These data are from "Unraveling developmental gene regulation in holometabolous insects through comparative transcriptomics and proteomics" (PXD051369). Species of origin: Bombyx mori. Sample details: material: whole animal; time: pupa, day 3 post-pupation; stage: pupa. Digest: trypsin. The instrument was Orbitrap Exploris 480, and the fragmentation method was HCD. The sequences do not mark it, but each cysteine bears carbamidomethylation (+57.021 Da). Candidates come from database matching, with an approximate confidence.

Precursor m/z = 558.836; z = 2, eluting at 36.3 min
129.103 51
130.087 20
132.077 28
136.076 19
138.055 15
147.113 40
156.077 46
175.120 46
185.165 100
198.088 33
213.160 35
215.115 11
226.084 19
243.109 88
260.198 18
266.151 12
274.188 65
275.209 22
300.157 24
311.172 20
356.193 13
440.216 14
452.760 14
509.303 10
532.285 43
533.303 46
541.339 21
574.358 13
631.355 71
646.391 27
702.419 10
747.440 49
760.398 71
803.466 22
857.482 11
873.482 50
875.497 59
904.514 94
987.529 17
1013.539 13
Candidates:
1) VITTQALDKK: confident, 99%
Molecular formula: C49H89N13O16
Calculated monoisotopic mass: 1115.6550 Da
Share of listed intensity explained: 33%
Backbone bonds with an ion: 7 of 9
Stretches of unproven order: A6-D8
Fragment ions: a2 185.165, y8 904.514, y1-H2O 129.103, y1 147.113, b2 213.160, ALD internal 300.157, y2 275.209, y7 803.466, y1-NH3 130.087, y8++ 452.760, y5 574.358, y9++ 509.303, y6 702.419